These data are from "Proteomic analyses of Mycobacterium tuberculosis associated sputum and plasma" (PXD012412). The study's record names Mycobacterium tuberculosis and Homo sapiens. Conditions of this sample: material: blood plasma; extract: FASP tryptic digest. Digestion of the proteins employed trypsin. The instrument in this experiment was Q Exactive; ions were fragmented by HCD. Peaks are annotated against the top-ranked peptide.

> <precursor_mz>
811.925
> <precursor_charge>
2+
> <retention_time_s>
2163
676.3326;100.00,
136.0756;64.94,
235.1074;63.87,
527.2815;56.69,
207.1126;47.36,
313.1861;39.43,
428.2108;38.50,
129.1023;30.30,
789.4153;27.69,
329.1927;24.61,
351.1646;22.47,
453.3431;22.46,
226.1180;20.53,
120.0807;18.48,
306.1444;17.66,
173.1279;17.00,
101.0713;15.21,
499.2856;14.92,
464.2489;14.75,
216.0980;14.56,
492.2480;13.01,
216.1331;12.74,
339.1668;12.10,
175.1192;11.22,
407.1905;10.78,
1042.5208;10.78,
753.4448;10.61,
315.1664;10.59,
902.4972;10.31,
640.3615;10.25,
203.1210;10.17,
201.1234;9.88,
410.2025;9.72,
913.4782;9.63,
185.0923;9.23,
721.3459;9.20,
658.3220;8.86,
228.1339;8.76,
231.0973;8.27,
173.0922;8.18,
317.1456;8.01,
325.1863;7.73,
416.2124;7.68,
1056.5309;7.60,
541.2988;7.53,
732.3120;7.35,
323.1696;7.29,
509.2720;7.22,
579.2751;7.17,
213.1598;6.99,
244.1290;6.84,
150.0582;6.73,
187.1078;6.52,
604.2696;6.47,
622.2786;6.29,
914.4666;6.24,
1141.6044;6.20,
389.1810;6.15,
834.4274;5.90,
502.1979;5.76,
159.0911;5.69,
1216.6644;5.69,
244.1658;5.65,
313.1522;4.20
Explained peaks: 150.0582 is y1 +M; 492.2480 is y4 +KDV; 579.2751 is y5 +S; 676.3326 is y6 +P; 789.4153 is y7 +L; 902.4972 is y8 +L; 1216.6644 is y11 +SQV; 235.1074 is b2 +YA; 306.1444 is b3 +A; 407.1905 is b4 +T; 622.2786 is b6 +SQ; 721.3459 is b7 +V; 834.4274 is b8 +L; 658.3220 is y6-H2O; 389.1810 is b4-H2O; 604.2696 is b6-H2O; 207.1126 is a2; 173.0922 is int(AT); 185.0923 is int(PS); 213.1598 is int(VL); 216.0980 is int(SQ); 216.1331 is int(SK); 228.1339 is int(QV); 244.1290 is int(KD); 313.1861 is int(PSK); 315.1664 is int(SQV); 317.1456 is int(TSQ); 416.2124 is int(TSQV); 428.2108 is int(PSKD); 527.2815 is int(PSKDV); 101.0713 is imm. Q; 136.0756 is imm. Y
Candidate: YAATSQVLLPSKDVM
Est. probability: 99%
Monoisotopic mass: 1621.8385 Da
Explained intensity: 64%
Peptide ends: one end was not made by the enzyme
Order taken from the database: Y1-A2, S5-Q6, K12-V14